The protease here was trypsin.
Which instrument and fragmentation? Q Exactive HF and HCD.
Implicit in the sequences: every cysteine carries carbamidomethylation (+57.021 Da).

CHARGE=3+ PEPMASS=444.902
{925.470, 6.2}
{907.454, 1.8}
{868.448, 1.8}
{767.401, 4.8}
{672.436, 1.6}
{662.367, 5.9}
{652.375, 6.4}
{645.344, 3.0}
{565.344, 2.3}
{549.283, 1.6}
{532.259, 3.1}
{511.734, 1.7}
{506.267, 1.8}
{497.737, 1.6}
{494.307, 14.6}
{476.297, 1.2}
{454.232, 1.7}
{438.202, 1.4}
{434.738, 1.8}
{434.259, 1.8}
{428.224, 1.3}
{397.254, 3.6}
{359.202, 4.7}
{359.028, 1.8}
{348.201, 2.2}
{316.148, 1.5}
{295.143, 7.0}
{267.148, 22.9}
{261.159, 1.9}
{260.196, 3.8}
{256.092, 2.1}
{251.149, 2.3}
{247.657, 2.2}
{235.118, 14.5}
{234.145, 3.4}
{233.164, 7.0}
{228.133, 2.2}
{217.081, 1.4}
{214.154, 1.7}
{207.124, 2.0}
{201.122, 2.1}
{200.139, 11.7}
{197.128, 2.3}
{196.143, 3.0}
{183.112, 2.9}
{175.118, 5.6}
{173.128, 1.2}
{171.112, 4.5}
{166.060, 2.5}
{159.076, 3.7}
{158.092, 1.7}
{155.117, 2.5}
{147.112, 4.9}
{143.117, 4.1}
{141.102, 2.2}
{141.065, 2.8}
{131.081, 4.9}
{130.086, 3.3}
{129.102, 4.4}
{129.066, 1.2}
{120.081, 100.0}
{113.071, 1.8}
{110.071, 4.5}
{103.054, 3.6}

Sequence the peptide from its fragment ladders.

Converting the precursor at m/z 444.902 (3+) to neutral mass gives 1331.684 Da.

y ladder from the C-terminus, baseline water + proton = 19.018:
y1 147.112: +128.094 = K
y2 260.196: +113.084 = L/I
y3 397.254: +137.058 = H
y4 494.307: +97.053 = P
y5 565.344: +71.037 = A
y6 652.375: +87.031 = S
y7 767.401: +115.026 = D
y8 868.448: +101.047 = T
y9 925.470: +57.022 = G
Subtracting the last y ion from MH+: 407.22 = residues left unassigned

Sequence with mass gaps: [407.22 Da]GTDSAPHLK. Read L as L or I.

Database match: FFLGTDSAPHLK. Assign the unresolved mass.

- FFL: calculated 407.221, observed 407.22
Calculated mass 1331.687 Da; observed 1331.684 Da.

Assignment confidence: 0.99
Interpreted peaks: 147.112 -> y1, 260.196 -> y2, 397.254 -> y3, 494.307 -> y4, 247.657 -> y4^2, 565.344 -> y5, 652.375 -> y6, 767.401 -> y7, 868.448 -> y8, 925.470 -> y9, 295.143 -> b2, 129.102 -> y1-H2O, 130.086 -> y1-NH3, 476.297 -> y4-H2O, 907.454 -> y9-H2O, 454.232 -> y9-H2O^2, 267.148 -> a2, 131.081 -> int. GT-CO, 141.065 -> int. GT-H2O, 143.117 -> int. LG-CO, 159.076 -> int. GT, 171.112 -> int. LG, 207.124 -> int. PH-CO, 217.081 -> int. TD, 233.164 -> int. FL-CO, 235.118 -> int. PH, 251.149 -> int. HL, 261.159 -> int. FL, 348.201 -> int. PHL, 110.071 -> imm(H), 120.081 -> imm(F)